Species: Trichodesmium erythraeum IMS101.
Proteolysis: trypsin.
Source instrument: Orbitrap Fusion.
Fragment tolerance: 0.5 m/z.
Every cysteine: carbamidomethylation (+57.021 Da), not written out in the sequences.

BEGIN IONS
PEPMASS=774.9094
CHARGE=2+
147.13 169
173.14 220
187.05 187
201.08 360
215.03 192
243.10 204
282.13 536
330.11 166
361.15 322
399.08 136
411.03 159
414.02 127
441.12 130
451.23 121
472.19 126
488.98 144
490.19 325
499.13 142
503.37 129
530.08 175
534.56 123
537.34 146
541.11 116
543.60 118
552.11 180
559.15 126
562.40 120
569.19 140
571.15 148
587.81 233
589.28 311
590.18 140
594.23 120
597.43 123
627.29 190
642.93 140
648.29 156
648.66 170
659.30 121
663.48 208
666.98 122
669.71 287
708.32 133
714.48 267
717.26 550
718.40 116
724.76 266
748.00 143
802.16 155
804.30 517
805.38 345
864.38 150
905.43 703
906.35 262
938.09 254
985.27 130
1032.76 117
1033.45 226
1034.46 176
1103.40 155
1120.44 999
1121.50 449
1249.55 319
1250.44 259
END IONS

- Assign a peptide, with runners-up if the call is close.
  VSLESQTSQVETLK
Match probability: 99%

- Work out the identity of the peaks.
  y1 at 147.13 | y3 at 361.15 | y4 at 490.19 | y5 at 589.28 | y6 at 717.26 | y7 at 804.30 | y8 at 905.43 | y9 at 1033.45 | y10 at 1120.44 | y11 at 1249.55 | b2 at 187.05 | y2-NH3 at 243.10 | y4-H2O at 472.19 | b3-H2O at 282.13 | b6-NH3 at 627.29 | y5 isotope at 590.18 | y6 isotope at 718.40 | y7 isotope at 805.38 | y8 isotope at 906.35 | y9 isotope at 1034.46 | y10 isotope at 1121.50 | y11 isotope at 1250.44

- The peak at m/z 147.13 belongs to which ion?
  The signal at m/z 147.13 is annotated y1: the last residue (K), charge 1+.

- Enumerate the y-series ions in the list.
  y1, y3, y4, y5, y6, y7, y8, y9, y10 and y11.